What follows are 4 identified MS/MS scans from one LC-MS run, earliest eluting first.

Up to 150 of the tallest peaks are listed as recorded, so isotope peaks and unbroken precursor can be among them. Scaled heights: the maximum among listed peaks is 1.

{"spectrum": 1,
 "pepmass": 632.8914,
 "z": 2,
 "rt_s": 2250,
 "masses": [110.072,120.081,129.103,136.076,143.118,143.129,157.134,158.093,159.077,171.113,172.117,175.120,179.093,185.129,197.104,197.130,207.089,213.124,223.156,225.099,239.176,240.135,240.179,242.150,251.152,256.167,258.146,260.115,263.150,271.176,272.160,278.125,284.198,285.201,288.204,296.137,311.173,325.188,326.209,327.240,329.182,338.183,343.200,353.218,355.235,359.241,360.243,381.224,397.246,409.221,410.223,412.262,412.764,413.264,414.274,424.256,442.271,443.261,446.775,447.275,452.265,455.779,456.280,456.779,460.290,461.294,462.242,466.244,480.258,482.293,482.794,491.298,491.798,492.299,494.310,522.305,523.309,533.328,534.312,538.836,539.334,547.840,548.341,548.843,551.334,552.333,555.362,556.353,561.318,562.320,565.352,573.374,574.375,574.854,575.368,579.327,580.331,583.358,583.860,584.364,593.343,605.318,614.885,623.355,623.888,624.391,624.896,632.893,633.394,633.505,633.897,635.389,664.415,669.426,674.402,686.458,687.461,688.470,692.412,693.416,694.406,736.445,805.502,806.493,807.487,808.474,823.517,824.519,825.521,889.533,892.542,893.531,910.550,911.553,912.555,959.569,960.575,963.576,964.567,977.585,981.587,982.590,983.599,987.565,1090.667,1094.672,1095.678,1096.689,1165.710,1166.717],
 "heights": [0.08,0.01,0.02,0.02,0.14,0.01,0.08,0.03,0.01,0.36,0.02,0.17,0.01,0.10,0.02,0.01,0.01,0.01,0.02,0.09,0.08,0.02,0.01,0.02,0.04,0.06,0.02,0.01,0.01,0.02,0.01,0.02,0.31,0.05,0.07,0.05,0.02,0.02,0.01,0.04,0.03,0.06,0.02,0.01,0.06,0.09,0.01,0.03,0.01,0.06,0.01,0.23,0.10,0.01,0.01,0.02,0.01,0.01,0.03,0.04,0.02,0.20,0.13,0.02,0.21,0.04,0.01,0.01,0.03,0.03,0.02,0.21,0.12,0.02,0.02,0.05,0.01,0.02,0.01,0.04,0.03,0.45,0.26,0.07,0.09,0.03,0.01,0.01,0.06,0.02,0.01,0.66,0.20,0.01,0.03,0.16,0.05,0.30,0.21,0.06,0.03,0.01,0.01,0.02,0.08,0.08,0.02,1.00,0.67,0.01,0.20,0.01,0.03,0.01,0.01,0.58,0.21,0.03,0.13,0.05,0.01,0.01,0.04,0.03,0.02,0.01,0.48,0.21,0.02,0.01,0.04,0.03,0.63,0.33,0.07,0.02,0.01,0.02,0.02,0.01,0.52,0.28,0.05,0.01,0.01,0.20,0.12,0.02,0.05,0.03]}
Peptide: VALASHILTALR (confidence 0.99)
Monoisotopic mass: 1263.7663 Da; Explained intensity: 94%; Neutral mass: 1263.768 Da
Marked peaks: [(175.120, "y1"), (288.204, "y2"), (359.241, "y3"), (460.290, "y4"), (573.374, "y5"), (686.458, "y6"), (823.517, "y7"), (412.262, "y7 2+"), (910.550, "y8"), (455.779, "y8 2+"), (981.587, "y9"), (491.298, "y9 2+"), (1094.672, "y10"), (547.840, "y10 2+"), (1165.710, "y11"), (583.358, "y11 2+"), (171.113, "b2"), (284.198, "b3"), (355.235, "b4"), (442.271, "b5"), (579.327, "b6"), (692.412, "b7"), (805.502, "b8"), (977.585, "b10"), (1090.667, "b11"), (158.093, "y1-NH3"), (271.176, "y2-NH3"), (443.261, "y4-NH3"), (555.362, "y5-H2O"), (556.353, "y5-NH3"), (669.426, "y6-NH3"), (806.493, "y7-NH3"), (892.542, "y8-H2O"), (893.531, "y8-NH3"), (446.775, "y8-H2O 2+"), (963.576, "y9-H2O"), (964.567, "y9-NH3"), (482.293, "y9-H2O 2+"), (538.836, "y10-H2O 2+"), (424.256, "b5-H2O"), (561.318, "b6-H2O"), (674.402, "b7-H2O"), (959.569, "b10-H2O"), (143.118, "a2"), (327.240, "a4"), (414.274, "a5"), (551.334, "a6"), (664.415, "a7"), (623.888, "precursor-H2O 2+"), (632.893, "precursor 2+"), (157.134, "int. AL-CO"), (159.077, "int. AS"), (185.129, "int. AL"), (197.104, "int. SH-CO"), (207.089, "int. SH-H2O"), (223.156, "int. HI-CO"), (225.099, "int. SH"), (251.152, "int. HI"), (256.167, "int. ALA"), (272.160, "int. LAS"), (278.125, "int. ASH-H2O"), (296.137, "int. ASH"), (338.183, "int. SHI"), (343.200, "int. ALAS"), (409.221, "int. LASH"), (110.072, "immonium H"), (172.117, "b2 13C"), (285.201, "b3 13C"), (360.243, "y3 13C"), (410.223, "int. LASH 13C"), (412.764, "y7 2+ 13C"), (413.264, "y7 2+ 13C2"), (456.280, "y8 2+ 13C"), (456.779, "y8 2+ 13C2"), (461.294, "y4 13C"), (482.794, "y9-H2O 2+ 13C"), (491.798, "y9 2+ 13C"), (492.299, "y9 2+ 13C2"), (539.334, "y10-H2O 2+ 13C"), (548.341, "y10 2+ 13C"), (548.843, "y10 2+ 13C2"), (552.333, "a6 13C"), (562.320, "b6-H2O 13C"), (574.375, "y5 13C"), (580.331, "b6 13C"), (583.860, "y11 2+ 13C"), (584.364, "y11 2+ 13C2"), (624.391, "precursor-H2O 2+ 13C"), (624.896, "precursor-H2O 2+ 13C2"), (633.394, "precursor 2+ 13C"), (633.897, "precursor 2+ 13C2"), (687.461, "y6 13C"), (688.470, "y6 13C2"), (693.416, "b7 13C"), (824.519, "y7 13C"), (825.521, "y7 13C2"), (911.553, "y8 13C"), (912.555, "y8 13C2"), (960.575, "b10-H2O 13C"), (982.590, "y9 13C"), (983.599, "y9 13C2"), (1095.678, "y10 13C"), (1096.689, "y10 13C2"), (1166.717, "y11 13C")]

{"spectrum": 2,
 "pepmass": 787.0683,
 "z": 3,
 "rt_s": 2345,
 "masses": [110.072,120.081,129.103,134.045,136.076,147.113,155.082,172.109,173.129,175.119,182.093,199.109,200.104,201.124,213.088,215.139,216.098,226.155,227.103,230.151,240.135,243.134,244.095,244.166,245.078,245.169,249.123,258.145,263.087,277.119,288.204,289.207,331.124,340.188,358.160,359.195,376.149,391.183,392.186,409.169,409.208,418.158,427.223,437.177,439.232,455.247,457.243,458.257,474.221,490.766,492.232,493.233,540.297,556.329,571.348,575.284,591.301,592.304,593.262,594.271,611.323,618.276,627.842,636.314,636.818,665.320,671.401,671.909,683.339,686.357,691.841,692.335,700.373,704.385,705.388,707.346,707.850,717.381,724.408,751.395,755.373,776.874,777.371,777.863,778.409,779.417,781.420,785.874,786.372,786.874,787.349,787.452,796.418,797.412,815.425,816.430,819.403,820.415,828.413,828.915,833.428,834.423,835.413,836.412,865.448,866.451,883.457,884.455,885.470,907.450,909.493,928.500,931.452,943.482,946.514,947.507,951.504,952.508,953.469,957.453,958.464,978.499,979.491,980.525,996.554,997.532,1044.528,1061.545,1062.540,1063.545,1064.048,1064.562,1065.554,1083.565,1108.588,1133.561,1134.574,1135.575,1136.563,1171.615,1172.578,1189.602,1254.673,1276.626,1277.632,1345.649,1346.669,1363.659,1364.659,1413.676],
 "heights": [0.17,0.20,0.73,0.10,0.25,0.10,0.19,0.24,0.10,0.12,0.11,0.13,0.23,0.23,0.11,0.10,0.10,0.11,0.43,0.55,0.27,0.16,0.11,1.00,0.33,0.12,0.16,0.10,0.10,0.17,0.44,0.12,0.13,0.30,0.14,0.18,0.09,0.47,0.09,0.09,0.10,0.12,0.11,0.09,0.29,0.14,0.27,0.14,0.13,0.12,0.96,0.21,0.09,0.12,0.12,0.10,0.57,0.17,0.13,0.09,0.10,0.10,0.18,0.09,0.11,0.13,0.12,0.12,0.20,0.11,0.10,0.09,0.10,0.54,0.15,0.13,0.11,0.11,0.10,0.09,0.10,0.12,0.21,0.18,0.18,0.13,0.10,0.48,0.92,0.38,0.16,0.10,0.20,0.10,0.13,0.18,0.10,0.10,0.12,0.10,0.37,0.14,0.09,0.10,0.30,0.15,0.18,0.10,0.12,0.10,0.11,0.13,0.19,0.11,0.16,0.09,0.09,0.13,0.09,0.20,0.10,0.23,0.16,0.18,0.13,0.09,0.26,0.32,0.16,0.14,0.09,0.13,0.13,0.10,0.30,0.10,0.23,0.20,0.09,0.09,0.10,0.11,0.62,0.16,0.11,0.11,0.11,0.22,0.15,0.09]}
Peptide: EKQAPELSLSSQDLELVTKED (confidence 0.99)
Monoisotopic mass: 2358.1802 Da; Explained intensity: 50%; Neutral mass: 2358.183 Da
Marked peaks: [(134.045, "y1"), (263.087, "y2"), (391.183, "y3"), (492.232, "y4"), (591.301, "y5"), (704.385, "y6"), (833.428, "y7"), (946.514, "y8"), (1061.545, "y9"), (1189.602, "y10"), (1276.626, "y11"), (1363.659, "y12"), (258.145, "b2"), (457.243, "b4"), (683.339, "b6"), (796.418, "b7"), (883.457, "b8"), (996.554, "b9"), (1083.565, "b10"), (1413.676, "b13"), (707.346, "b13 2+"), (828.413, "b15 2+"), (245.078, "y2-H2O"), (474.221, "y4-H2O"), (815.425, "y7-H2O"), (928.500, "y8-H2O"), (1044.528, "y9-NH3"), (1172.578, "y10-NH3"), (1345.649, "y12-H2O"), (943.482, "y17-NH3 2+"), (978.499, "y18-H2O 2+"), (240.135, "b2-H2O"), (439.232, "b4-H2O"), (665.320, "b6-H2O"), (778.409, "b7-H2O"), (865.448, "b8-H2O"), (1065.554, "b10-H2O"), (755.373, "b14-NH3 2+"), (819.403, "b15-H2O 2+"), (230.151, "a2"), (172.109, "int. QA-CO"), (173.129, "int. LS-CO"), (199.109, "int. PE-CO"), (200.104, "int. QA"), (201.124, "int. LS"), (215.139, "int. EL-CO"), (216.098, "int. SQ"), (227.103, "int. PE"), (243.134, "int. EL"), (244.095, "int. QD"), (331.124, "int. SQD"), (340.188, "int. PEL"), (358.160, "int. DLE"), (359.195, "int. TKE"), (418.158, "int. SSQD"), (427.223, "int. PELS"), (392.186, "y3 13C"), (493.233, "y4 13C"), (592.304, "y5 13C"), (705.388, "y6 13C"), (707.850, "b13 2+ 13C"), (779.417, "b7-H2O 13C"), (828.915, "b15 2+ 13C"), (866.451, "b8-H2O 13C"), (884.455, "b8 13C"), (1062.540, "y9 13C"), (1063.545, "y9 13C2"), (1277.632, "y11 13C"), (1364.659, "y12 13C")]

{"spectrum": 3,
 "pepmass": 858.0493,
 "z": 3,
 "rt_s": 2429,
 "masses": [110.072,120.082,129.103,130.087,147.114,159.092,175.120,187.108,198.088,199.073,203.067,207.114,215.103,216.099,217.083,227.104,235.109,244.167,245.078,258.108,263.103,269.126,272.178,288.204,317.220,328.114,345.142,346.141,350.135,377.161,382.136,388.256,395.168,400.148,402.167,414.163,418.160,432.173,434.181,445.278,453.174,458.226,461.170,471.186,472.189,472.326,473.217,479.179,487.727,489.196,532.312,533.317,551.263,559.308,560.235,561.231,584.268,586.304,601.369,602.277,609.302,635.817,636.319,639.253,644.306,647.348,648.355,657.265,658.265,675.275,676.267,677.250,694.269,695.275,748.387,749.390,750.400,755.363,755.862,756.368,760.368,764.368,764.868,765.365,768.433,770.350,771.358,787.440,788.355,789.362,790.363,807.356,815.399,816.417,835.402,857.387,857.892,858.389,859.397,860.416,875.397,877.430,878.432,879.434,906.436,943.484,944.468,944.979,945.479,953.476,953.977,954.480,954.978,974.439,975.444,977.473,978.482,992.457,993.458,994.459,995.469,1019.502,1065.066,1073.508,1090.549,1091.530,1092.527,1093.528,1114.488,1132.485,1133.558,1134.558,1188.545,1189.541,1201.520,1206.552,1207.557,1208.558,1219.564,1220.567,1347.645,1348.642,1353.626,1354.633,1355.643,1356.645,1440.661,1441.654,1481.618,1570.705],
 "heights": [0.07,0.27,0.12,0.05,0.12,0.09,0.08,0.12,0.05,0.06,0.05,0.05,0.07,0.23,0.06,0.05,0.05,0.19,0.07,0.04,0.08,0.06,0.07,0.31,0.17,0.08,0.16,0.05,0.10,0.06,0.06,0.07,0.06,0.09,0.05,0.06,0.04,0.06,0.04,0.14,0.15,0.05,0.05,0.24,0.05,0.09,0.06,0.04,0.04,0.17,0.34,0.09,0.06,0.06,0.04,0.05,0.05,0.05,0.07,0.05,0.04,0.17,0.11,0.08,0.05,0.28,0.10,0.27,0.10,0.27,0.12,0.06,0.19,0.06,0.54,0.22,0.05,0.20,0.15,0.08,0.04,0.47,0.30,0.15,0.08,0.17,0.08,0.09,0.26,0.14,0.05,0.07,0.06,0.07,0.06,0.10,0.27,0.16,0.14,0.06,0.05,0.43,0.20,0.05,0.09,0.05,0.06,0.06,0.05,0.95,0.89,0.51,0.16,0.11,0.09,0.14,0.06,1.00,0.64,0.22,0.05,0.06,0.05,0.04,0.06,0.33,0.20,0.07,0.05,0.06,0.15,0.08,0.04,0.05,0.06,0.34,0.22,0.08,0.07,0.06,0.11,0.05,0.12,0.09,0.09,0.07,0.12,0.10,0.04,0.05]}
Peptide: SDGGTAWISQESFDVDETDSGAGLK (confidence 0.99)
Monoisotopic mass: 2571.1249 Da; Explained intensity: 53%; Neutral mass: 2571.126 Da
Marked peaks: [(147.114, "y1"), (317.220, "y3"), (388.256, "y4"), (445.278, "y5"), (532.312, "y6"), (748.387, "y8"), (877.430, "y9"), (992.457, "y10"), (1091.530, "y11"), (1206.552, "y12"), (1353.626, "y13"), (1440.661, "y14"), (203.067, "b2"), (418.160, "b5"), (489.196, "b6"), (675.275, "b7"), (788.355, "b8"), (875.397, "b9"), (1132.485, "b11"), (1481.618, "b14"), (129.103, "y1-H2O"), (130.087, "y1-NH3"), (974.439, "y10-H2O"), (487.727, "y10-H2O 2+"), (1073.508, "y11-H2O"), (1188.545, "y12-H2O"), (400.148, "b5-H2O"), (471.186, "b6-H2O"), (657.265, "b7-H2O"), (770.350, "b8-H2O"), (1114.488, "b11-H2O"), (1201.520, "b12-H2O"), (760.368, "a8"), (187.108, "int. DV-CO"), (198.088, "int. SQ-H2O"), (199.073, "int. ES-H2O"), (207.114, "int. SF-CO"), (215.103, "int. DV"), (216.099, "int. SQ"), (217.083, "int. ES"), (235.109, "int. SF"), (245.078, "int. DE"), (258.108, "int. QE"), (263.103, "int. FD"), (345.142, "int. SQE"), (350.135, "int. SFD"), (432.173, "int. SQES"), (458.226, "int. ISQE"), (479.179, "int. ESFD"), (120.082, "immonium F"), (159.092, "immonium W"), (472.189, "b6-H2O 13C"), (533.317, "y6 13C"), (658.265, "b7-H2O 13C"), (749.390, "y8 13C"), (750.400, "y8 13C2"), (771.358, "b8-H2O 13C"), (789.362, "b8 13C"), (790.363, "b8 13C2"), (878.432, "y9 13C"), (879.434, "y9 13C2"), (975.444, "y10-H2O 13C"), (993.458, "y10 13C"), (994.459, "y10 13C2"), (995.469, "y10 13C3"), (1092.527, "y11 13C"), (1093.528, "y11 13C2"), (1189.541, "y12-H2O 13C"), (1207.557, "y12 13C"), (1208.558, "y12 13C2"), (1354.633, "y13 13C"), (1355.643, "y13 13C2"), (1356.645, "y13 13C3"), (1441.654, "y14 13C")]

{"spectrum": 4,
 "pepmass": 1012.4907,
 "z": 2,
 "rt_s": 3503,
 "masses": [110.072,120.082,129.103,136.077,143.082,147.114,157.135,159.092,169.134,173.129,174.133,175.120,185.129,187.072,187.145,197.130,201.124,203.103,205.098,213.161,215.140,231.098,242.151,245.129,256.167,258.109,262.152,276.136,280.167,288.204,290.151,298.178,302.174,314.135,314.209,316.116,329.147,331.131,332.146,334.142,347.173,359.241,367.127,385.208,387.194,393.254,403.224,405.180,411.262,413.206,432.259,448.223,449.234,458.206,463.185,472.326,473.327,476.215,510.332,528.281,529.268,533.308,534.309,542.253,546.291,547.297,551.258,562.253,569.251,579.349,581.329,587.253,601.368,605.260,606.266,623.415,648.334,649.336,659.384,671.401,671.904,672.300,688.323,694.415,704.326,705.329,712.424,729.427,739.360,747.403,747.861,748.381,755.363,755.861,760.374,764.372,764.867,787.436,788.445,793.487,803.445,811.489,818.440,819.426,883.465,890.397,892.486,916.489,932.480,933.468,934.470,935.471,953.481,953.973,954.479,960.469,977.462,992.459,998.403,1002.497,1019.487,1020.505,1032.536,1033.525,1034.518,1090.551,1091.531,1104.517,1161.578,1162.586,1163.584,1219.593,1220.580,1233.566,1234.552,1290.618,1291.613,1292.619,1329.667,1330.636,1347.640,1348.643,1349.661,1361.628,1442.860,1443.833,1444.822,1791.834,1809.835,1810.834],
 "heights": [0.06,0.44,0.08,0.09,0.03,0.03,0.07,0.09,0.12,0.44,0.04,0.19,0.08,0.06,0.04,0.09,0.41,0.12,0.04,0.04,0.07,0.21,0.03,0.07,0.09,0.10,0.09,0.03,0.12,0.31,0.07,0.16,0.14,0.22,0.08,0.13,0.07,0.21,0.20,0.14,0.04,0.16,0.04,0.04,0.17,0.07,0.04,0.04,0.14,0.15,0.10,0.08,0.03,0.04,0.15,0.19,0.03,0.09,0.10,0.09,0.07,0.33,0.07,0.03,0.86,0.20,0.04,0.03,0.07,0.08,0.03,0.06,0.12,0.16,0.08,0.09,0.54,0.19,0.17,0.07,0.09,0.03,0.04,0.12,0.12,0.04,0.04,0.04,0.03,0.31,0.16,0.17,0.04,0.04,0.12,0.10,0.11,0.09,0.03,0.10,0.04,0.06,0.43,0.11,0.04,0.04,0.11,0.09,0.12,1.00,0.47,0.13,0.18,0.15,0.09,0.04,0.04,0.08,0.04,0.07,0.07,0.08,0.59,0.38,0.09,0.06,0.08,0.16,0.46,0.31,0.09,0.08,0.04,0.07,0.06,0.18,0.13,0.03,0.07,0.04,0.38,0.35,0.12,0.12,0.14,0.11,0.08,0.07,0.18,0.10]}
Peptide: (carb)-ESKAAFGEEVDAVDTGISR (confidence 0.85); alternatively ESK(carb)AAFGEEVDAVDTGISR (confidence 0.05)
The fragments leave the site open.
Monoisotopic mass: 2022.9494 Da; Explained intensity: 38%; Neutral mass: 2022.967 Da
Marked peaks (best match): [(175.120, "y1"), (262.152, "y2"), (432.259, "y4"), (533.308, "y5"), (648.334, "y6"), (747.403, "y7"), (818.440, "y8"), (933.468, "y9"), (1032.536, "y10"), (1161.578, "y11"), (1290.618, "y12"), (1347.640, "y13"), (747.861, "y14 2+"), (276.136, "int. AFG"), (290.151, "int. AAF"), (316.116, "int. GEE"), (334.142, "int. FGE"), (347.173, "int. AAFG"), (385.208, "int. VDAV"), (405.180, "int. AFGE"), (463.185, "int. FGEE"), (120.082, "immonium F"), (534.309, "y5 13C"), (649.336, "y6 13C"), (934.470, "y9 13C"), (935.471, "y9 13C2"), (1162.586, "y11 13C"), (1163.584, "y11 13C2"), (1291.613, "y12 13C"), (1292.619, "y12 13C2"), (1348.643, "y13 13C")]

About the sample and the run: This sample is of Homo sapiens origin. The fragments were produced by HCD.